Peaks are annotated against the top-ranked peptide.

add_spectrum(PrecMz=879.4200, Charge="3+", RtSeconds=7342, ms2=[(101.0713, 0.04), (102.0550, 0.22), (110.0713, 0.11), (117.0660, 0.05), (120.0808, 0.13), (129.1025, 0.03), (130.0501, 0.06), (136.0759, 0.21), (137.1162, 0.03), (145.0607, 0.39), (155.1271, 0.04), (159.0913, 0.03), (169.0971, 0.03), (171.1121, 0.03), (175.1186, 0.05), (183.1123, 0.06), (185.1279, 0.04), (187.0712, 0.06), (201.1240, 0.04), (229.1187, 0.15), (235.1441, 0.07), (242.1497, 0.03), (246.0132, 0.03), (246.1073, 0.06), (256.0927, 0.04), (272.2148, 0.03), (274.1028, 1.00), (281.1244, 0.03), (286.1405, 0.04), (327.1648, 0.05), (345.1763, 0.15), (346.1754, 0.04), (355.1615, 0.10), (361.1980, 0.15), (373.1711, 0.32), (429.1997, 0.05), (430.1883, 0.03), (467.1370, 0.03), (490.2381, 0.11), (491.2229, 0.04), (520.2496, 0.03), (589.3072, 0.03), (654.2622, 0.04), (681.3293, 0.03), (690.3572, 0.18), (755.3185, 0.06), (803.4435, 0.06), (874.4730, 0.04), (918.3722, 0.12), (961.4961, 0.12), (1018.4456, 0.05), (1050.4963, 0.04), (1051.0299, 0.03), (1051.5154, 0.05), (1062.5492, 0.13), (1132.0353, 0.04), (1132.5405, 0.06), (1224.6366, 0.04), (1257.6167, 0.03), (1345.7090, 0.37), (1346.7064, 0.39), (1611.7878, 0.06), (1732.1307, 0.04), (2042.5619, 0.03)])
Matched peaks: 175.12 (y1); 361.20 (y2); 490.24 (y3); 589.31 (y4); 690.36 (y5); 803.44 (y6); 874.47 (y7); 961.50 (y8); 1062.55 (y9); 1345.71 (y12); 1611.79 (y14); 1050.50 (y18^2); 1132.04 (y19^2); 145.06 (b2); 274.10 (b3); 373.17 (b4); 256.09 (b3-H2O); 355.16 (b4-H2O); 117.07 (a2); 246.11 (a3); 345.18 (a4); 183.11 (internal VT-H2O); 185.13 (internal AL); 187.07 (internal GE); 201.12 (internal VT); 229.12 (internal EV); 286.14 (internal GEV); 101.07 (Imm-Q); 102.06 (Imm-E); 110.07 (Imm-H); 136.08 (Imm-Y); 159.09 (Imm-W); 1132.54 (y19^2 iso1); 1346.71 (y12 iso1)
First choice: SGEVYTC(cam)QVEHPSVTSALTVEWR with an M+1 precursor (90%)
PTMs: carbamidomethylation on C7
Share of listed intensity explained: 79%
Measured neutral mass: 2635.238 Da (M+1 peak)

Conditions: Organism of origin: Homo sapiens. Protein digestion was performed with trypsin. Fragmented by HCD.